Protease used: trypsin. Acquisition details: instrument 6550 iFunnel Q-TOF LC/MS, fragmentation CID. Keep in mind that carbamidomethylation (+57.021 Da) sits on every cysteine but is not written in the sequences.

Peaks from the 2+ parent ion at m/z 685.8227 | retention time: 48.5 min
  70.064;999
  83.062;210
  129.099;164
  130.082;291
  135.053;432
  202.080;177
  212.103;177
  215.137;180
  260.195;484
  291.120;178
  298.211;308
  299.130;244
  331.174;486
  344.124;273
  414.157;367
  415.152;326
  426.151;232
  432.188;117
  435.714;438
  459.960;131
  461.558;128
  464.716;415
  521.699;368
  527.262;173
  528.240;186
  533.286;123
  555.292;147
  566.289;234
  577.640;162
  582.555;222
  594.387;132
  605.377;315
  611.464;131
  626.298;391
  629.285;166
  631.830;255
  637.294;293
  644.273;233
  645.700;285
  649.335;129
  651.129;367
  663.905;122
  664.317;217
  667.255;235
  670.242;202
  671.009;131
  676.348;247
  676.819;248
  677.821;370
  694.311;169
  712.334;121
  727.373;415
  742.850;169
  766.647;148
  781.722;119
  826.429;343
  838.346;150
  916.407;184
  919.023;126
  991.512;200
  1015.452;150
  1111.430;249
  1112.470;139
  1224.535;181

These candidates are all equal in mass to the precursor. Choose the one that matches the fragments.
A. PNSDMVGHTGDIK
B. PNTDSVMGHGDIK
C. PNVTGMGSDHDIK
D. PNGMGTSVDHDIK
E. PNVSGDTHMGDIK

Answer: A (PNSDMVGHTGDIK). Per candidate, the matched b and y ions number 12 for A, 5 for B, 5 for C, 5 for D and 6 for E.

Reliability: near certain, 99%
Explained peaks: imm(P) (70.064); b2 (212.103); y2 (260.195); b3 (299.130); b4 (414.157); y10-NH3++ (528.240); y5 (533.286); y12++ (637.294); b6 (644.273); precursor-H2O++ (676.819); y7 (727.373); y8 (826.429); b8 (838.346); b11 (1111.430); b12 (1224.535)